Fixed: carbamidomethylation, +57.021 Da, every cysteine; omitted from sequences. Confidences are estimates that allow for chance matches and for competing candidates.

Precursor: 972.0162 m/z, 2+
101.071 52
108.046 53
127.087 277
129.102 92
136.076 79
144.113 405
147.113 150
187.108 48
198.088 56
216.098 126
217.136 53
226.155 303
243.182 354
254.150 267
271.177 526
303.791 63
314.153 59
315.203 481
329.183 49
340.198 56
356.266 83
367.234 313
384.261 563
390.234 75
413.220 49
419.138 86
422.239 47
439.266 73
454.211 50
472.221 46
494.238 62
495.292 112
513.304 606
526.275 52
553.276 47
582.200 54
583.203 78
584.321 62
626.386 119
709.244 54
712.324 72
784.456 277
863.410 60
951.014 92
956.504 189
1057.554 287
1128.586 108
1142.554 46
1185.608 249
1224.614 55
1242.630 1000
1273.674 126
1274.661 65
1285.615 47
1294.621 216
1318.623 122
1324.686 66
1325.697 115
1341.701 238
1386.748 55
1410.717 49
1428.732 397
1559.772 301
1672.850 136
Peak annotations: y1 = 147.113, y3 = 315.203, y5 = 513.304, y6 = 626.386, y8 = 784.456, y10 = 956.504, y11 = 1057.554, y12 = 1128.586, y13 = 1185.608, y14 = 1242.630, y15 = 1341.701, y16 = 1428.732, y17 = 1559.772, y18 = 1672.850, b2 = 271.177, b3 = 384.261, y1-H2O = 129.102, y5-H2O = 495.292, y14-H2O = 1224.614, y15-NH3 = 1324.686, y16-H2O = 1410.717, b2-NH3 = 254.150, b3-NH3 = 367.234, b5-H2O = 584.321, b12-NH3 = 1142.554, a1 = 144.113, a2 = 243.182, a3 = 356.266, int. SV = 187.108
ID: (+43.01)-KVIMSVGGATGDGTLPTPAK (likely, 75%); K(+43.01)VIMSVGGATGDGTLPTPAK (unlikely, 15%)
These differ only in where the modification sits.

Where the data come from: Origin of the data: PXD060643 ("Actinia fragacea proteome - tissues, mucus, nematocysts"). Sample species: Actinia fragacea. The sample: extract: SDT buffer protein extract, trypsin digest. Proteolysis was carried out with trypsin. Setup: Q Exactive HF, HCD.